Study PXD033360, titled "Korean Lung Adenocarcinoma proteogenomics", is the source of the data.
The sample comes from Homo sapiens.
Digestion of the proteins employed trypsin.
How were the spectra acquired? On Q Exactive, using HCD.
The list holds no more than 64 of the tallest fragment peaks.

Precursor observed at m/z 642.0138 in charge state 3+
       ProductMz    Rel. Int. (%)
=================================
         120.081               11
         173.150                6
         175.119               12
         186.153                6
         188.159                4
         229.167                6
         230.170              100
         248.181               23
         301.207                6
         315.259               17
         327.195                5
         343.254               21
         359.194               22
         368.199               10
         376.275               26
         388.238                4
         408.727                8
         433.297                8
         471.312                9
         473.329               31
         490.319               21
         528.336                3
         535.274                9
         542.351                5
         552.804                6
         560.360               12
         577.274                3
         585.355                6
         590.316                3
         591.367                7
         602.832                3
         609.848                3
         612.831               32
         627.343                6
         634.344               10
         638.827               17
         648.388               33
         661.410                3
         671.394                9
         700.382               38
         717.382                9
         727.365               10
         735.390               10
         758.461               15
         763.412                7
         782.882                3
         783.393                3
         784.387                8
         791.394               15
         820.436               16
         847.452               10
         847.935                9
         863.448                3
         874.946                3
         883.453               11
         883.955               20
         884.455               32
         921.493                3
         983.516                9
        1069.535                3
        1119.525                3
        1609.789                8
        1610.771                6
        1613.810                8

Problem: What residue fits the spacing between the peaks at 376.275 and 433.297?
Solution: Gap 57.022: glycine (G), residue mass 57.021.

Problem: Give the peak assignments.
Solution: 376.275 = y1 | 433.297 = y2 | 490.319 = y3 | 591.367 = y4 | 648.388 = y5 | 763.412 = y6 | 820.436 = y7 | 612.831 = y10^2+ | 727.365 = y13^2+ | 791.394 = y14^2+ | 343.254 = b1 | 471.312 = b2 | 528.336 = b3 | 585.355 = b4 | 700.382 = b5 | 847.452 = b6 | 552.804 = b8^2+ | 638.827 = b10^2+ | 782.882 = y14-NH3^2+ | 315.259 = a1 | 120.081 = imm. F | 230.170 = cleaved tag

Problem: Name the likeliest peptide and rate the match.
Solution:
  [TMT6plex]-IQGGDFTRGDGTGGK[TMT6plex] (99%)

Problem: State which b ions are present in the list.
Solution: b1, b2, b3, b4, b5, b6, b8 and b10.

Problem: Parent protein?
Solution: Peptidyl-prolyl cis-trans isomerase B (PPIB, P23284), residues 102 to 116.

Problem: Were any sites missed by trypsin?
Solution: 1 left uncut: after R8.

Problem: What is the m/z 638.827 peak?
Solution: The peak at m/z 638.827 is b10^2+: the first 10 residues (IQGGDFTRGD), charge 2+.